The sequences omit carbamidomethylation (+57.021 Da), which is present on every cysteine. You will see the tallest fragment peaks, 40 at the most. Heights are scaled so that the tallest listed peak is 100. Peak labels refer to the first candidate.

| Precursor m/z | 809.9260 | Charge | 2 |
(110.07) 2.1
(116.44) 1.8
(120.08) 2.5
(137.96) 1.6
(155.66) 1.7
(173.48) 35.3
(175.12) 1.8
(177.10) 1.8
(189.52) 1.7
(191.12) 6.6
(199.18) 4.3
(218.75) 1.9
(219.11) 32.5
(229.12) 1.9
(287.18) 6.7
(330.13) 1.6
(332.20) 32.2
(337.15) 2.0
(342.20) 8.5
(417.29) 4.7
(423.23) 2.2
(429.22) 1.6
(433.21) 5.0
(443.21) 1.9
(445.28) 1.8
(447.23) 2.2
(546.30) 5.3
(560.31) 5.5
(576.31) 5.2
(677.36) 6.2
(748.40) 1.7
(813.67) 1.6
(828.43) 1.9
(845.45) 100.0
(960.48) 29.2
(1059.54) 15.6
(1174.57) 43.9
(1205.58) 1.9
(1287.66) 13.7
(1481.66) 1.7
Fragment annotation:
mz,ion
120.08,imm F
175.12,y1
191.12,a2
219.11,b2
229.12,internal-ID
330.13,internal-DVD
332.20,b3
342.20,internal-LID
417.29,a4
423.23,y9^2
443.21,internal-IDVD
445.28,b4
560.31,b5
576.31,y6
677.36,y7
748.40,y8
828.43,y9-17
845.45,y9
960.48,y10
1059.54,y11
1174.57,y12
1287.66,y13
Interpretation: FALIDVDPATGSVTGR (near certain)
Precursor error: +0.7 ppm; Explained intensity: 80%; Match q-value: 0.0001; Source protein: Iron-sulfur cluster carrier protein (DVU_2109, Q72A88); Neutral mass: 1617.837 Da; Order taken from the database: F1-A2, G11-G15

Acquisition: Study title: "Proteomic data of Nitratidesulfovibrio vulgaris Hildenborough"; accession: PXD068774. This one is from Nitratidesulfovibrio vulgaris str. Hildenborough. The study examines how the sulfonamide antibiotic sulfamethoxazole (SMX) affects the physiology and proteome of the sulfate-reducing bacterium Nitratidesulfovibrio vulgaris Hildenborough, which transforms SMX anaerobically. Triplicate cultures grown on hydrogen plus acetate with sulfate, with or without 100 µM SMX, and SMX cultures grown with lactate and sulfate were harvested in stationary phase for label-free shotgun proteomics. Sample details: strain: Hildenborough DSM 644; material: whole cell pellet; treatment: no sulfamethoxazole; dose: 0 µM; medium: hydrogen, acetate, sulfate; time: day 31, late stationary phase; extract: tryptic digest of crude extract. Enzyme used for proteolysis: trypsin. The mass spectrometer used was Orbitrap Fusion, with HCD as the fragmentation method.